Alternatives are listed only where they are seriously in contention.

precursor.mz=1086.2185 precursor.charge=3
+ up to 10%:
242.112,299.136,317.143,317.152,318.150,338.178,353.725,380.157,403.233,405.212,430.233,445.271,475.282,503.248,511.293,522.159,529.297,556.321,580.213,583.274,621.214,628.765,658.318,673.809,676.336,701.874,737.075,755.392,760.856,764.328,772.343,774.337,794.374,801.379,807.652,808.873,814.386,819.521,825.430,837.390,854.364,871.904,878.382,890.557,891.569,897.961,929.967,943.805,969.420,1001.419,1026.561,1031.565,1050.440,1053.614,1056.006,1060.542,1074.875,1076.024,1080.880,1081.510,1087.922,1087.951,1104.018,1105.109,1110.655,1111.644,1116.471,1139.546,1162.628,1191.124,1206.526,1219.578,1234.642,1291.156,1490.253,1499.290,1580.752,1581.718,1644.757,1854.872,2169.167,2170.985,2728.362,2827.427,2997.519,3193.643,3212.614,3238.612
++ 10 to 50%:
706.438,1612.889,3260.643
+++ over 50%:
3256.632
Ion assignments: y6 (706.44) | y6²⁺ (353.73) | y7 (819.52) | y8 (890.56) | y9 (1053.61) | y10 (1110.66) | y12²⁺ (701.87) | y14 (1612.89) | y24²⁺ (1291.16) | y25 (2728.36) | y26 (2827.43) | y28 (2997.52) | y28²⁺ (1499.29) | b3 (317.14) | b4 (430.23) | b5 (529.30) | b6 (676.34) | b8 (878.38) | b10 (1050.44) | b12 (1206.53) | b16 (1644.76) | b18 (1854.87) | b23²⁺ (1219.58) | y28-H2O²⁺ (1490.25) | b2-H2O (242.11) | b3-H2O (299.14) | b5-H2O (511.29) | b6-H2O (658.32) | b15-H2O²⁺ (764.33) | b16-CH4SO (1580.75) | precursor (3256.63) | int. GYAL (405.21) | int. PIYE (503.25)
Match: (cam)-TTGIVM(ox)DSGDGVTHTVPIYEGYALPHAILR (0.70)
Neutral mass: 3255.634 Da

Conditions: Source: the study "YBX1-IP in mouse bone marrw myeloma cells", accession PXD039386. Organism of origin: Mus musculus. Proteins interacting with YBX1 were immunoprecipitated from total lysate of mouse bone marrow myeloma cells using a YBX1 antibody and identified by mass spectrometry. Sample conditions: material: bone marrow myeloma cells; treatment: immunoprecipitation with anti-YBX1 antibody; extract: YBX1 immunoprecipitate, in-gel trypsin digest. Proteins were cut into peptides with trypsin. Peptides were fragmented with CID and the spectra were recorded on Q Exactive HF.